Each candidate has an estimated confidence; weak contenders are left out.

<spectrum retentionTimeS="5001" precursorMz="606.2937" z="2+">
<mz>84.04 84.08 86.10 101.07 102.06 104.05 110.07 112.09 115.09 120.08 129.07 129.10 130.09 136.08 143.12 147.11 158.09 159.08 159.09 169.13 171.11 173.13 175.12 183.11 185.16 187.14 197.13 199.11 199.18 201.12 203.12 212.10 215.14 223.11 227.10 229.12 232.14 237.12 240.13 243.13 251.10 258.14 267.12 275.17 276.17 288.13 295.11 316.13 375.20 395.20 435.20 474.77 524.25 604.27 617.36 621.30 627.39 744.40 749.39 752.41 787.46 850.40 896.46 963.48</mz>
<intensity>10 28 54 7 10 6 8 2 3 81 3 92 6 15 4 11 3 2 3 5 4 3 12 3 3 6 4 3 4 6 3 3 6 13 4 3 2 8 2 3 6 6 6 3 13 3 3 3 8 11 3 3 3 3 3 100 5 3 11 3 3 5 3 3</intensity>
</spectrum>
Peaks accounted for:
mz,ion
621.30,y_5
120.08,Imm-F
84.08,Imm-K-NH3
136.08,Imm-Y
276.17,internal FK
175.12,y_1
395.20,y_3
749.39,y_6
84.04,a_1
102.06,Imm-E
375.20,y_6 2+
101.07,Imm-Q
227.10,internal PE
524.25,y_4
158.09,y_1-NH3
199.11,internal PE-CO
604.27,y_5-NH3
316.13,b_3
896.46,y_7
288.13,a_3
232.14,y_2
112.09,Imm-R-NH3
Putative IDs:
- [Gln->pyro-Glu]-QGFFKPEYGR - 99%
Molecular formula: C58H78N14O15
Calculated monoisotopic mass: 1210.5771 Da
Precursor mass error: -3.5 ppm
Matched intensity: 51%
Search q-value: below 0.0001
Protein match: Valine--tRNA ligase (VARS1, A0A671YKS2)

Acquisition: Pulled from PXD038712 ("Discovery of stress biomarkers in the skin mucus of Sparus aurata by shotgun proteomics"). The sample is from Sparus aurata. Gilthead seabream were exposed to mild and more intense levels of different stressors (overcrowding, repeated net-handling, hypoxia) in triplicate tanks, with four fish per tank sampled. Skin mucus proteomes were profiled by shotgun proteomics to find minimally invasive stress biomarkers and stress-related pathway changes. Sample conditions: material: skin mucus; treatment: hypoxia. Peptides were produced with trypsin as the protease. Instrument | Q Exactive.